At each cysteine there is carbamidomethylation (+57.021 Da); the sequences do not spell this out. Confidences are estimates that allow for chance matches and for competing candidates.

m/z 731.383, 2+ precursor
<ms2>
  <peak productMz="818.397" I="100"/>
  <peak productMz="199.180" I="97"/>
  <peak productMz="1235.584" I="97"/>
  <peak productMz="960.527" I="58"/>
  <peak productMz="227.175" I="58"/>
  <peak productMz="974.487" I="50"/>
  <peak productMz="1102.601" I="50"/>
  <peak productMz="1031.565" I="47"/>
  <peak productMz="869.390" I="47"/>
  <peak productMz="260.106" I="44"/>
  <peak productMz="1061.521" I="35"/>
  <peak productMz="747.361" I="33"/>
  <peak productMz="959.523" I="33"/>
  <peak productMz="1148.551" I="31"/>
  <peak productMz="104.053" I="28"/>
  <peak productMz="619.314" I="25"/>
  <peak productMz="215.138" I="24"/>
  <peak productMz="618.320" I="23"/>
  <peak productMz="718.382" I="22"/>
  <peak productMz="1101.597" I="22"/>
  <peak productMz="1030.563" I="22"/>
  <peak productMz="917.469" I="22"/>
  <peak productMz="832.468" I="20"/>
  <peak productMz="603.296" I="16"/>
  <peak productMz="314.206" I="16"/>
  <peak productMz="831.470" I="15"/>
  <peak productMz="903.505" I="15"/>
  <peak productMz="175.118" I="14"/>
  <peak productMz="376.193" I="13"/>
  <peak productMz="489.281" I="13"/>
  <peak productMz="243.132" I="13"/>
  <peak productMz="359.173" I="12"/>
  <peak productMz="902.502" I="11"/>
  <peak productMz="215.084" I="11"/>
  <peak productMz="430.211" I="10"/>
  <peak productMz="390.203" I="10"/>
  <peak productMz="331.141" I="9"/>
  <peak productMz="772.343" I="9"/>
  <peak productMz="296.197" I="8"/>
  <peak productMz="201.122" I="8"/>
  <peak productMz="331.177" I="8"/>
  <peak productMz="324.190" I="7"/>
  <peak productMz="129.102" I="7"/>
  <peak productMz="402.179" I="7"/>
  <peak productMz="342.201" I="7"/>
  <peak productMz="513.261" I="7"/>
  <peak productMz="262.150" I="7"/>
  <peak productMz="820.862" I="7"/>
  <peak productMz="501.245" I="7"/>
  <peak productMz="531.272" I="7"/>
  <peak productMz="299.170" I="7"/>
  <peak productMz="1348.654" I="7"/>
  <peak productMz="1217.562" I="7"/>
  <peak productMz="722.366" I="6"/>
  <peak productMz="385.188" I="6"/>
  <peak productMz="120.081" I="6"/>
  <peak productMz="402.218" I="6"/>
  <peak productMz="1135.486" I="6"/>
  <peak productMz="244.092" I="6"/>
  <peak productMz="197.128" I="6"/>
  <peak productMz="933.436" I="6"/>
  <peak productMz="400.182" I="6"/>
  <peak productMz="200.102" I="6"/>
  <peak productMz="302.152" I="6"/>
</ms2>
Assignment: LLSSSGVAEEINSR
How sure: secure, 99%
Modified residues: none | Elemental formula: C60H104N18O24 | Theoretical neutral mass: 1460.7471 Da | Bonds covered: 12 of 13 | Precursor neutral mass: 1460.751 Da | Order taken from the database: none
Ion assignments:
- y1, 175.12
- a2, 199.18
- internal LS, 201.12
- internal EI-CO, 215.14
- b2, 227.18
- internal EI, 243.13
- y2, 262.15
- b3-H2O, 296.20
- b3, 314.21
- y3, 376.19
- y4, 489.28
- y5, 618.32
- y6, 747.36
- y7, 818.40
- y8, 917.47
- y9, 974.49
- y10, 1061.52
- y11, 1148.55
- y12-H2O, 1217.56
- y12, 1235.58
Further peaks fit a co-eluting peptide: GAMVAAGALVTQNTR (2+), giving b3 260.11, b4 359.17, b5 430.21, b6 501.25, y5 619.31, y6 718.38, y7 831.47, y8 902.50, y9 959.52, y10 1030.56, y11 1101.60

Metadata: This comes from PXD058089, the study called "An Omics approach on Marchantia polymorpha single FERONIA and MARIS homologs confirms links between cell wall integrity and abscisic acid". The sample derives from Marchantia polymorpha. The study compares Marchantia polymorpha knock-down mutants of the FERONIA homolog (Mpfer-1) and the MARIS homolog (Mpmri-1) with wild-type Tak-1 and Tak-2 by transcriptomics and proteomics. It asks how these cell wall integrity components regulate defense and abscisic acid responses. Sample details: run type: fraction series; material: thallus with rhizoids; pooled conditions: Tak-1, Tak-2, Mpfer-1, Mpmri-1; extract: strong cation exchange fractionation; fraction: SCX fraction 6. Proteolytic enzyme: trypsin. Run on Q Exactive Plus, fragmented with HCD.